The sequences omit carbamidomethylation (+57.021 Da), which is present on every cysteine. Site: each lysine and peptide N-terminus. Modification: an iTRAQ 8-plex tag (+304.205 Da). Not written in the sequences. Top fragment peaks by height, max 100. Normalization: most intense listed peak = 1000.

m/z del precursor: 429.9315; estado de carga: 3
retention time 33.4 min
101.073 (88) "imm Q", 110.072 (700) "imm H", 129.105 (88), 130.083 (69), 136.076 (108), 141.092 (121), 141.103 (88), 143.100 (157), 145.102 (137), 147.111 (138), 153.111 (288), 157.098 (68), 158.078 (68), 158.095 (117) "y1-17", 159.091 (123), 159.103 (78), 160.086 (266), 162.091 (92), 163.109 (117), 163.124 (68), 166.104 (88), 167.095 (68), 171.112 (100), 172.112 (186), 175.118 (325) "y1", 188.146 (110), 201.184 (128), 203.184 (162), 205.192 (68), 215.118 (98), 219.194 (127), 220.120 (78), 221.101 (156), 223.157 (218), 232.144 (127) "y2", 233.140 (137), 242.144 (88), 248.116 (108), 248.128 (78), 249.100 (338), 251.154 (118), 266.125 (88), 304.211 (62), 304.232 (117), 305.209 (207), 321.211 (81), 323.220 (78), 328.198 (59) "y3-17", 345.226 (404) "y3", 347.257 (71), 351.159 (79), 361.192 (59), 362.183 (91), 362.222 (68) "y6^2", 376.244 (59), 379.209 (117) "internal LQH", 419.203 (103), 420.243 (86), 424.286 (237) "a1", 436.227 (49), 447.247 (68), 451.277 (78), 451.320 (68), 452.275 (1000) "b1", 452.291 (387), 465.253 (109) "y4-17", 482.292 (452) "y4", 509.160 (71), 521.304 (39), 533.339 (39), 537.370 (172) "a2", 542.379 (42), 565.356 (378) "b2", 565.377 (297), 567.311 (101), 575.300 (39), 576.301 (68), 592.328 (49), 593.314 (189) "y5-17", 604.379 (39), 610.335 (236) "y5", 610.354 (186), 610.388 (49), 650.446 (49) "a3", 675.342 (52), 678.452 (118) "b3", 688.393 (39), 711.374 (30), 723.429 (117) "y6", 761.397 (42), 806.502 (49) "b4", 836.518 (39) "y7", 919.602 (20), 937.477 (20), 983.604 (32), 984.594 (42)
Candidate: FLLQHLGR
Est. probability: 99%
Modifications: only the fixed ones
Chemical formula: C53[13C]7H98N17[15N]O13
Calculated mass: 1286.7766 Da
Error: -3.0 ppm
Explained intensity: 40%
Organism: Mus musculus
Residues whose order the peaks leave open: none

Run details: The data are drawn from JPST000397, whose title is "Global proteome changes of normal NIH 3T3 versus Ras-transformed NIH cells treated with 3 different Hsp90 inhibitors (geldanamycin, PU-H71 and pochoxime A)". This sample is of Mus musculus origin. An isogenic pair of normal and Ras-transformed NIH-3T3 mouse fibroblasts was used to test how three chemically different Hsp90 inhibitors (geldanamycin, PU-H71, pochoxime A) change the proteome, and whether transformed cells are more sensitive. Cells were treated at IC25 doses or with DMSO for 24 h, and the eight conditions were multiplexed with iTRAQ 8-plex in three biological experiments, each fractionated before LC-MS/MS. Sample details: material: cultured fibroblast cells; time: 24 h treatment; medium: DMEM with 10% fetal bovine serum; mixed in run: normal NIH-3T3 and Ras-transformed NIH-3T3 cells treated with vehicle (DMSO), geldanamycin, PU-H71 or pochoxime A. Digestion was done with trypsin. Measurements were performed with TripleTOF 5600 as the instrument.